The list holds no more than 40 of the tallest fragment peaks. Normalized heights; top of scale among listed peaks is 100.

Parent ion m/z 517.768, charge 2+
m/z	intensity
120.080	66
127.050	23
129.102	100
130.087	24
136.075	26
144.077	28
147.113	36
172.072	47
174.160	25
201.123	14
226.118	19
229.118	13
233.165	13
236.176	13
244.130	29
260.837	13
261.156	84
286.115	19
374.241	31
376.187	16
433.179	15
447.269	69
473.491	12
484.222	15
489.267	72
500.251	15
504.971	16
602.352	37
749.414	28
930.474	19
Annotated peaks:
y_1: 147.113
y_2: 261.156
y_3: 374.241
y_4: 489.267
y_5: 602.352
y_6: 749.414
b_2: 172.072
b_3: 286.115
b_4: 433.179
y_1-18: 129.102
y_1-17: 130.087
y_2-17: 244.130
a_2: 144.077
internal LD-28: 201.123
internal LD: 229.118
internal FLD: 376.187
immonium F: 120.080
Sequences that fit: {"NGNFLDINK": "99%"}
PTMs: none | Molecular formula: C45H71N13O15 | Matched intensity: 70% | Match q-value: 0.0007

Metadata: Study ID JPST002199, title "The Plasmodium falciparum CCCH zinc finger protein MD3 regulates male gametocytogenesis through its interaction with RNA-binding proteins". Sample details: organism: Plasmodium falciparum. Proteins were proteolysed with trypsin. Frag. method: HCD.